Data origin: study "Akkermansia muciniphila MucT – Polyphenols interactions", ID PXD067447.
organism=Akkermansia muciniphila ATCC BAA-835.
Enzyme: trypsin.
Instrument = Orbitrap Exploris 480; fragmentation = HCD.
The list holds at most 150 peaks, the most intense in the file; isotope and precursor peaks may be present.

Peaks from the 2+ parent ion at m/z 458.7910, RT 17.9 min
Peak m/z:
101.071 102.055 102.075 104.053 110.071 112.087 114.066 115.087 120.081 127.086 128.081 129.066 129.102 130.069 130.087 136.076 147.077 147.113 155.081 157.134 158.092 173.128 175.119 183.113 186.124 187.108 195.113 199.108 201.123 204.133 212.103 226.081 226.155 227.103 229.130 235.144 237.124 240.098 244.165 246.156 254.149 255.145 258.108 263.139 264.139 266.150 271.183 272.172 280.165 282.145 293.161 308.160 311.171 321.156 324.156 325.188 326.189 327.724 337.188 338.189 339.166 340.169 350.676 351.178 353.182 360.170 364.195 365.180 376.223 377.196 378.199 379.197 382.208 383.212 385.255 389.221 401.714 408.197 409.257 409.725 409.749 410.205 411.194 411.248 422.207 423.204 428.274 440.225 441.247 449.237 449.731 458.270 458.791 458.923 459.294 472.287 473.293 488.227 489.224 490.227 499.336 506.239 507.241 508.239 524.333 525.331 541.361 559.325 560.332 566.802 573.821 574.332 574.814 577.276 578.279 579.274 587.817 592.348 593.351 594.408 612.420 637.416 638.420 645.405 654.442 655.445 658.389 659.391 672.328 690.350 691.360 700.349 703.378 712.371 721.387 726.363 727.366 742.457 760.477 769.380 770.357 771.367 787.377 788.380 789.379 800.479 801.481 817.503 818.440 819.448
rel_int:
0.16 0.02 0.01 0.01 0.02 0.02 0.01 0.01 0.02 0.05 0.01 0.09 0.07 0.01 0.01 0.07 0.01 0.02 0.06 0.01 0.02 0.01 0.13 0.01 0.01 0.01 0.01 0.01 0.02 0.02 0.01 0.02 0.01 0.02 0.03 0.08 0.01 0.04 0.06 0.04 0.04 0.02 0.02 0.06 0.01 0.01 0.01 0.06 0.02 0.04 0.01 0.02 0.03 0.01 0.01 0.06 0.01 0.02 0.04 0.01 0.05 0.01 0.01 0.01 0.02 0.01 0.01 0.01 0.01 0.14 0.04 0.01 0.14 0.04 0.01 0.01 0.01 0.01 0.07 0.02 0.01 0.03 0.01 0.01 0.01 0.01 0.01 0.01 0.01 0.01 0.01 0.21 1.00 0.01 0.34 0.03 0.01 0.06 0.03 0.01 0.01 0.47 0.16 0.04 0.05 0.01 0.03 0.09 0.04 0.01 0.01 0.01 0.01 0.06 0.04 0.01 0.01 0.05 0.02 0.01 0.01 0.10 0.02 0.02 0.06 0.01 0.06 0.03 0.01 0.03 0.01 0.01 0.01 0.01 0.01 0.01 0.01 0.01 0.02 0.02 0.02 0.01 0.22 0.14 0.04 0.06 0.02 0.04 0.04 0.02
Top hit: VYLLRPR
Match confidence: very high
Modifications: none
Matched intensity: 36%
Backbone bonds with an ion: 6 of 6
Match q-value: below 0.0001
Protein match: Peptidase U32 (Amuc_1288, B2URM8)
Taxon: Akkermansia muciniphila
Observed mass: 915.567 Da
Order not shown by the fragments: none
Fragment assignments:
  112.087 imm(R-NH3)
  136.076 imm(Y)
  158.092 y1-NH3+
  175.119 y1+
  235.144 a2+
  255.145 y2-NH3+
  263.139 b2+
  264.139 b2+ isotope
  271.183 y4++
  272.172 y2+
  327.724 y5++
  376.223 b3+
  409.257 y6++
  411.248 y3-NH3+
  428.274 y3+
  458.791 precursor++
  459.294 precursor++ isotope
  524.333 y4-NH3+
  541.361 y4+
  637.416 y5-NH3+
  638.420 y5-NH3+ isotope
  645.405 b5+
  654.442 y5+
  655.445 y5+ isotope
  742.457 b6+
  800.479 y6-NH3+
  801.481 y6-NH3+ isotope
  817.503 y6+